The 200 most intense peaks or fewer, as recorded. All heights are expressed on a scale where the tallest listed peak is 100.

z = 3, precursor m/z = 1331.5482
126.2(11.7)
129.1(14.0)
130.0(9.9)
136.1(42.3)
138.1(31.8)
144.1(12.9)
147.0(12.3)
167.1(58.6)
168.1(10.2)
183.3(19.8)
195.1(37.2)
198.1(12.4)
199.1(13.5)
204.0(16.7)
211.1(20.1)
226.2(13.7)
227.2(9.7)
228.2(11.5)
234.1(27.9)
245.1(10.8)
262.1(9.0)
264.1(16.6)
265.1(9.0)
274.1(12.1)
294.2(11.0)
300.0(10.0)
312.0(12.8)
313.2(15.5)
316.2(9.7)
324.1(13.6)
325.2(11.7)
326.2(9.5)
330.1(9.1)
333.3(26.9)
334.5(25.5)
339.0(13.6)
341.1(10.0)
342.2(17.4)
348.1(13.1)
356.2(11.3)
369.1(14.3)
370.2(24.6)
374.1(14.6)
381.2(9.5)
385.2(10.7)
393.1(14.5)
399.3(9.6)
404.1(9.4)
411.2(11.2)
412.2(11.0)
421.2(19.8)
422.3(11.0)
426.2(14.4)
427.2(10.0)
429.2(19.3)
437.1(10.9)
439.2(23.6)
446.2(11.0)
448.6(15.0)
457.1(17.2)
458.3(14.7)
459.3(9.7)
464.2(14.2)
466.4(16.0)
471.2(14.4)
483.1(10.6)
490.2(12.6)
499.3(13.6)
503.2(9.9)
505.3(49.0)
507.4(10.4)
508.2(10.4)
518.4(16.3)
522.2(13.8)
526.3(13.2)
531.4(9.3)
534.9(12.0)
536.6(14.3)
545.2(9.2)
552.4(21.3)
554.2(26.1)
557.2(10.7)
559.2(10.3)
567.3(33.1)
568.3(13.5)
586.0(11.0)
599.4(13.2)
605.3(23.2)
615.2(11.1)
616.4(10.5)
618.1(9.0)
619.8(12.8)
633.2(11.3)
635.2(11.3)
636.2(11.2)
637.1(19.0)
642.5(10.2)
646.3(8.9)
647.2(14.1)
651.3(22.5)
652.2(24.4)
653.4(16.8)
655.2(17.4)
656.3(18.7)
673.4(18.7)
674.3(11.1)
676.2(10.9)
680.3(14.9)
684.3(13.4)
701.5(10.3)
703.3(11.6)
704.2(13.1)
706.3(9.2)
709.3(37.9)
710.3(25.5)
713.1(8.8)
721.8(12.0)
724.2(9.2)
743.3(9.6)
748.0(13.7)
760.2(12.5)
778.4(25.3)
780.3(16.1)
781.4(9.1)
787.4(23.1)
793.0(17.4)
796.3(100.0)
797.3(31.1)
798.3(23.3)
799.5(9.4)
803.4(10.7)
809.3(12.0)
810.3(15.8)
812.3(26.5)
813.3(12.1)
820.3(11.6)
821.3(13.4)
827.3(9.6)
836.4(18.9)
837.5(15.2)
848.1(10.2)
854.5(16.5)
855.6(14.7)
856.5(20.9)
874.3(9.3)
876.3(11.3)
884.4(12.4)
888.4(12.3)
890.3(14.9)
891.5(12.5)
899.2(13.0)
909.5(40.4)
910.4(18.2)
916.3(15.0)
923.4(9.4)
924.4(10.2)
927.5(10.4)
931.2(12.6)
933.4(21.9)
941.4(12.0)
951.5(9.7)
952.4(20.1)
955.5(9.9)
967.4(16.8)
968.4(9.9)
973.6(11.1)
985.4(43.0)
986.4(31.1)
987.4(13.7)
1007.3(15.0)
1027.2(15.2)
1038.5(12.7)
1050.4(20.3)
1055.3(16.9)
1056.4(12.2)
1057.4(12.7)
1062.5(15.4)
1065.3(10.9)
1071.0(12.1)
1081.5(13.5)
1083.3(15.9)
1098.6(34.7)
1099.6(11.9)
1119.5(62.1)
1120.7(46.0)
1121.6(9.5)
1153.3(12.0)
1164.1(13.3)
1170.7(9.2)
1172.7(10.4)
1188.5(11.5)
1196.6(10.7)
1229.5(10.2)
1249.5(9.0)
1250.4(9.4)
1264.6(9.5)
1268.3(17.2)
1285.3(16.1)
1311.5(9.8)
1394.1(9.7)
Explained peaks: none made
Top hit: unassigned
Neutral mass: 3991.623 Da

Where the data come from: The sample was sourced from Mus musculus. Data were collected on Orbitrap Fusion Lumos. Low-resolution MS/MS; allow 0.5 m/z on fragment masses.